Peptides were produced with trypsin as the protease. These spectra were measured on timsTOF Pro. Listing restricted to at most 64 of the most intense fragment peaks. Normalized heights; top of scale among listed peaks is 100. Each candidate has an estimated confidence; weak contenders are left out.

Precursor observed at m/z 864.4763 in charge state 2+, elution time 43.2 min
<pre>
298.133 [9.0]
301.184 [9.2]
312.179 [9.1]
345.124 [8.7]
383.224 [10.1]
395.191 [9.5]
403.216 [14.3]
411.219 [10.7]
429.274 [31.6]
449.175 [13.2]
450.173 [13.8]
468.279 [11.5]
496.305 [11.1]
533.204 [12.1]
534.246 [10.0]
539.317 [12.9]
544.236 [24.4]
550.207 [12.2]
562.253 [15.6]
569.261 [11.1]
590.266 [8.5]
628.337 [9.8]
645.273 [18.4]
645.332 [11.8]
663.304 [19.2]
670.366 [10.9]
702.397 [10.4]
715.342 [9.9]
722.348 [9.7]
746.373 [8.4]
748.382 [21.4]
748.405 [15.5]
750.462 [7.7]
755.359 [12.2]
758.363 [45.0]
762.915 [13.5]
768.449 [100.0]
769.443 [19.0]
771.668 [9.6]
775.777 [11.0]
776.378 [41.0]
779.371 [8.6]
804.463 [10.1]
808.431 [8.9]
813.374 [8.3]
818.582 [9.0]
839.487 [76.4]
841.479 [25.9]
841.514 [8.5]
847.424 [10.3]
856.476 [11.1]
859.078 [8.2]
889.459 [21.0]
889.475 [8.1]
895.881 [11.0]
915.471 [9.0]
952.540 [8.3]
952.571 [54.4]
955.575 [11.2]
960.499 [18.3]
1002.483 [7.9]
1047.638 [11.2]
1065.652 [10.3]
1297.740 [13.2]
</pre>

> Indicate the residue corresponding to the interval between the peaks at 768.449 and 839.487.
Delta = 71.038; match: alanine (A) (residue mass 71.037).

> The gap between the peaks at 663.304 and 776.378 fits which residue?
Here the gap is 113.074, a match for leucine or isoleucine (L/I) with its residue mass of 113.084.

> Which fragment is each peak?
301.184	y3 +PGK
429.274	y4 +K
768.449	y7 +PEI
839.487	y8 +A
952.571	y9 +L
1065.652	y10 +L
1297.740	y12 +MT
562.253	b5
663.304	b6 +T
776.378	b7 +L
889.475	b8 +L
960.499	b9 +A
762.915	b14²⁺
468.279	y9-NH3²⁺
1047.638	y10-H2O
748.405	y14-H2O²⁺
544.236	b5-H2O
645.273	b6-H2O
758.363	b7-H2O
748.382	a7
411.219	int LAPE

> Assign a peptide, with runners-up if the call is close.
LTSEMTLLAPEIKPGK (confidence 99%)